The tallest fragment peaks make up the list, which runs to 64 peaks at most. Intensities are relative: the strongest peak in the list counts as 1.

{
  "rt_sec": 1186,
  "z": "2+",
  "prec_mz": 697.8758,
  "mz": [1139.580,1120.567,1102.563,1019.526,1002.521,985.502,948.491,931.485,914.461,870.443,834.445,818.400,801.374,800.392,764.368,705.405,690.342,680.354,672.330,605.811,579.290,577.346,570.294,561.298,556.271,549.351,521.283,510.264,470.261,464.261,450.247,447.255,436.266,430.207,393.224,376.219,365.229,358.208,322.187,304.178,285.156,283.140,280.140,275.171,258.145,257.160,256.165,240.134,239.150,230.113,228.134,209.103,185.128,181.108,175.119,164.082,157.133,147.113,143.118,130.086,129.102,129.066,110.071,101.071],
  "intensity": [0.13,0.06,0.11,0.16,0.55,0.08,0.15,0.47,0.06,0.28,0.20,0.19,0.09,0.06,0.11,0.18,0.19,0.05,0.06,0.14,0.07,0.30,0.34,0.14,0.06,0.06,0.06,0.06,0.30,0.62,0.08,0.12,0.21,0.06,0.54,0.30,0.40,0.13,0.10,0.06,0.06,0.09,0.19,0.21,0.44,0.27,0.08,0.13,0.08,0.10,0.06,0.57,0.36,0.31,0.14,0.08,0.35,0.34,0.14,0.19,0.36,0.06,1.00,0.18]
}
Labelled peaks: {"y1 +K": 147.113, "y2 +Q": 275.171, "y3 +T": 376.219, "y4 +A": 447.255, "y5 +N": 561.298, "y6 +E": 690.342, "y7 +Q": 818.400, "y8 +L": 931.485, "y9 +A": 1002.521, "y10 +H": 1139.580, "y10^2": 570.294, "y11^2 +A": 605.811, "b2 +AL": 185.128, "b3 +A": 256.165, "b4 +H": 393.224, "b5 +A": 464.261, "b6 +L": 577.346, "b7 +Q": 705.405, "b8 +E": 834.445, "b9 +N": 948.491, "b10 +A": 1019.526, "b10^2": 510.264, "b11 +T": 1120.567, "y1-H2O": 129.102, "y1-NH3": 130.086, "y2-H2O": 257.160, "y2-NH3": 258.145, "y3-H2O": 358.208, "y6-H2O": 672.330, "y7-H2O": 800.392, "y7-NH3": 801.374, "y8-NH3": 914.461, "y9-NH3": 985.502, "b11-H2O": 1102.563, "a2": 157.133, "a4": 365.229, "a5": 436.266, "a6": 549.351, "int AH-CO": 181.108, "int AH": 209.103, "int TQ": 230.113, "int AHA": 280.140, "int LAH": 322.187, "int HALQ": 450.247, "Q immonium": 101.071, "H immonium": 110.071}
Match: ALAHALQENATQK (99%)
Mods: none | Molecular formula: C59H99N19O20 | Calculated mass: 1393.7314 Da | Bonds covered: 11 of 12 | From protein: General vesicular transport factor p115 (USO1, O60763) | Location: 443-455 | Protein's organism: Homo sapiens | Observed mass: 1393.737 Da

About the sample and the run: The sample comes from Homo sapiens. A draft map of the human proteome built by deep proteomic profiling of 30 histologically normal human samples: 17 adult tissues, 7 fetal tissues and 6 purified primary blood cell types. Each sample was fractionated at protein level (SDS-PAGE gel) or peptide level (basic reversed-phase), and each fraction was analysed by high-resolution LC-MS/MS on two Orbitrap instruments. Experimental condition: clinical group: histologically normal; time: adult; material: lung; extract: basic reversed-phase peptide fractionation; method: basic reversed-phase fractionation, LTQ Orbitrap Velos; fraction: 05. Dissociation method: HCD.